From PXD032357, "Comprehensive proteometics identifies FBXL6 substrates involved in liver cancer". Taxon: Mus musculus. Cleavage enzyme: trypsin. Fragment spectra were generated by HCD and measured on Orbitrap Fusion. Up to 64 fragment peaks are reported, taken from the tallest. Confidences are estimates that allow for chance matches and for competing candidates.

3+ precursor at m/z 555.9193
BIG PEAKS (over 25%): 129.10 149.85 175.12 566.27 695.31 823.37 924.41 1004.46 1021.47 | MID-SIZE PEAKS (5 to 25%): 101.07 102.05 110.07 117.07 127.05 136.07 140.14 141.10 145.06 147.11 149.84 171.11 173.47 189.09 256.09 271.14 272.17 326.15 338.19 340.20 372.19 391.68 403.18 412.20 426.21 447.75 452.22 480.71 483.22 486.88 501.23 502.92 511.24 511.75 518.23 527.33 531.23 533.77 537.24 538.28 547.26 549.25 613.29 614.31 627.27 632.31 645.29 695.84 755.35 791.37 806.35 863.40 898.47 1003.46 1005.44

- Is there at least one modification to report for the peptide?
  Yes. Modification list: a diglycine remnant of ubiquitin on K5.

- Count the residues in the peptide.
  13 residues in total.

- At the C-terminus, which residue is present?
  R (arginine).

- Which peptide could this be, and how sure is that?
  GSEEK(gg)PTQENNYR (99%)

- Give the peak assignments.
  {"101.07": "imm Q", "102.05": "imm E", "117.07": "a2", "127.05": "b2-H2O", "136.07": "imm Y", "145.06": "b2", "175.12": "y1", "256.09": "b3-H2O", "338.19": "y2", "340.20": "int(K(gg)P)", "372.19": "int(EK(gg))", "403.18": "y6-H2O++", "412.20": "y6++", "452.22": "y3", "483.22": "int(EEK(gg)-H2O)", "501.23": "int(EEK(gg))", "511.24": "y8++", "549.25": "y4-NH3", "566.27": "y4", "627.27": "b5-H2O", "632.31": "y9++", "645.29": "b5", "695.31": "y5", "806.35": "y6-NH3", "823.37": "y6", "924.41": "y7", "1003.46": "y8-H2O", "1004.46": "y8-NH3", "1021.47": "y8"}

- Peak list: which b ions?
  b2 and b5.